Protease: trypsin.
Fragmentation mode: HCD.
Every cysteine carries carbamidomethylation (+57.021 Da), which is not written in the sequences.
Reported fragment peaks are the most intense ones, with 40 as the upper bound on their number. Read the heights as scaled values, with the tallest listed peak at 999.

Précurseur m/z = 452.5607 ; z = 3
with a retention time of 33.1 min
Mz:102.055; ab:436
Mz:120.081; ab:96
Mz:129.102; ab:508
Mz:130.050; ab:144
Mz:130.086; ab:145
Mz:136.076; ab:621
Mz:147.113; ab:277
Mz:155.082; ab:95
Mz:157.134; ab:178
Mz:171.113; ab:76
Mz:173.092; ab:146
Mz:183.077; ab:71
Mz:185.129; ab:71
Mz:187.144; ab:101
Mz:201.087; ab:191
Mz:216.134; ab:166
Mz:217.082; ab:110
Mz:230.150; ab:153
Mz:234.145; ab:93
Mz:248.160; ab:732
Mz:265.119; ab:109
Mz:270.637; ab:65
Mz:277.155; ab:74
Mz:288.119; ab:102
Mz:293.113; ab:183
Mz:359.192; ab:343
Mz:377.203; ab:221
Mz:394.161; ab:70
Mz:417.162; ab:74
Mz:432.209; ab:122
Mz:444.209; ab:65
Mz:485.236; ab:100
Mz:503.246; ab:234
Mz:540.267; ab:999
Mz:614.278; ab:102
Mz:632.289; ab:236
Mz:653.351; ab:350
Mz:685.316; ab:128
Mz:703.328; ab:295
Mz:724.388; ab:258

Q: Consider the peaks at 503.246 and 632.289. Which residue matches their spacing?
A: Difference 129.043, in line with glutamate (E) (residue mass 129.043).

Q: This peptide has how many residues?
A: Residue count: 12.

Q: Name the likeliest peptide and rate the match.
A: SKSEAEALYQ[Deamidated]TK (0.99)

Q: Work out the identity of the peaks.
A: y4+ = 540.27; y2+ = 248.16; imm Y = 136.08; y1-H2O+ = 129.10; imm E = 102.06; y5+ = 653.35; y3-H2O+ = 359.19; b7+ = 703.33; y1+ = 147.11; y6+ = 724.39; b6+ = 632.29; b5+ = 503.25; y3+ = 377.20; int(EA) = 201.09; int(YQ[Deamidated]) = 293.11; int(AL-CO) = 157.13; b2+ = 216.13; y2-H2O+ = 230.15; int(EA-CO) = 173.09; y1-NH3+ = 130.09; b7-H2O+ = 685.32; b4+ = 432.21; int(SE) = 217.08; int(YQ[Deamidated]-CO) = 265.12; b6-H2O+ = 614.28; int(SEA) = 288.12; b5-H2O+ = 485.24; int(LY) = 277.16; int(SEAE) = 417.16; int(AL) = 185.13; int(EA-H2O) = 183.08; int(YQ[Deamidated]T) = 394.16; y4++ = 270.64

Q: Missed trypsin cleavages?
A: 1, located after K2.

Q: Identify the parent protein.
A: Keratin, type II cytoskeletal 2 oral (KRT76, Q01546), residues 368 to 379.

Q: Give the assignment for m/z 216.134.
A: m/z: 216.134 | Ion: b2+ | Description: the first 2 residues (SK), charge 1+

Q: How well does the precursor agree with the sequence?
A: Theory gives m/z 452.5612; the error is then -1.0 ppm.